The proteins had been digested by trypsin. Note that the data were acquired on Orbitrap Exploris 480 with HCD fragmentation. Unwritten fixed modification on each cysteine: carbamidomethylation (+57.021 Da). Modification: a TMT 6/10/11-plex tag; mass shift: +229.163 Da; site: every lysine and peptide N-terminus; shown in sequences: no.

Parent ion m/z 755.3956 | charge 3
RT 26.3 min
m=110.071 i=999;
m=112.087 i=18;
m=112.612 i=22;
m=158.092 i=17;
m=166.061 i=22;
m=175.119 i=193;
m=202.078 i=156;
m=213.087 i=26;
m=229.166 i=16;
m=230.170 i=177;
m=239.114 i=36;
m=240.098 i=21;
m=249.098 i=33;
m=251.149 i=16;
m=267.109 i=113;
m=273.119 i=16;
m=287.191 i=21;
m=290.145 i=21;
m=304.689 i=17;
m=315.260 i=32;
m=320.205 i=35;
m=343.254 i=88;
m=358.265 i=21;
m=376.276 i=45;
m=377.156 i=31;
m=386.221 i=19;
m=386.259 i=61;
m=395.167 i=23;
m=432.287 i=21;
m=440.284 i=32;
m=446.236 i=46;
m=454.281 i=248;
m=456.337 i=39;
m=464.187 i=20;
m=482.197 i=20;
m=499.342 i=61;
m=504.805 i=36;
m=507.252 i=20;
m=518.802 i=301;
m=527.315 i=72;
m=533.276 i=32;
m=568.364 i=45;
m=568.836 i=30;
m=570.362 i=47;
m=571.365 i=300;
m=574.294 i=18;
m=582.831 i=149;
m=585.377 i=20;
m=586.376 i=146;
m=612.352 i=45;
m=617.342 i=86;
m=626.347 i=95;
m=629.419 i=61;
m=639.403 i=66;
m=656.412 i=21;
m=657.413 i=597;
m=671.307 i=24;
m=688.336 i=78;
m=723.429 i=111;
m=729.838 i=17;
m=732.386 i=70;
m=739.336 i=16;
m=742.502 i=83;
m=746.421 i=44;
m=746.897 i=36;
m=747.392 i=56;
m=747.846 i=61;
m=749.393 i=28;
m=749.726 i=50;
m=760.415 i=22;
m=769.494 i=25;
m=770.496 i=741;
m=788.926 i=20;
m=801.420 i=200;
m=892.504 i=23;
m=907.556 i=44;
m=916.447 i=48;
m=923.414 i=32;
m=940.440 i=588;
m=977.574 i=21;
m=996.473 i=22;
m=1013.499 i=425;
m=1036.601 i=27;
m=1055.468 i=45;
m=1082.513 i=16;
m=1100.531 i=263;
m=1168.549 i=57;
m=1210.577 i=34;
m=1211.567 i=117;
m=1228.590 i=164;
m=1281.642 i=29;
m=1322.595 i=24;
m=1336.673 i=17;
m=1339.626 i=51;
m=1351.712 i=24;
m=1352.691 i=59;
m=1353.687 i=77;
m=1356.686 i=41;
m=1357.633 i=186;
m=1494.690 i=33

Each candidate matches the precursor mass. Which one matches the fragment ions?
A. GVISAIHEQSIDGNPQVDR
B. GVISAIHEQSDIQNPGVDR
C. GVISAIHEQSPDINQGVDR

Answer: C

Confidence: secure
Matched peaks: {"175.119": "y1", "290.145": "y2", "446.236": "y4", "574.294": "y5", "688.336": "y6", "801.420": "y7", "916.447": "y8", "1013.499": "y9", "507.252": "y9^2", "1100.531": "y10", "1228.590": "y11", "1357.633": "y12", "1494.690": "y13", "747.846": "y13^2", "287.191": "b1", "386.259": "b2", "499.342": "b3", "586.376": "b4", "657.413": "b5", "770.496": "b6", "907.556": "b7", "454.281": "b7^2", "1036.601": "b8", "518.802": "b8^2", "582.831": "b9^2", "626.347": "b10^2", "732.386": "b12^2", "788.926": "b13^2", "158.092": "y1-NH3", "273.119": "y2-NH3", "671.307": "y6-NH3", "996.473": "y9-NH3", "1082.513": "y10-H2O", "1210.577": "y11-H2O", "1211.567": "y11-NH3", "1339.626": "y12-H2O", "739.336": "y13-NH3^2", "568.364": "b4-H2O", "639.403": "b5-H2O", "617.342": "b10-H2O^2", "358.265": "a2", "629.419": "a5", "742.502": "a6", "749.393": "p-H2O^3", "749.726": "p-NH3^3", "213.087": "internal PD", "239.114": "internal HE-CO", "249.098": "internal HE-H2O", "251.149": "internal IH", "267.109": "internal HE", "377.156": "internal HEQ-H2O", "395.167": "internal HEQ", "482.197": "internal HEQS", "110.071": "H immonium", "112.087": "R-NH3 immonium", "230.170": "tag ion"}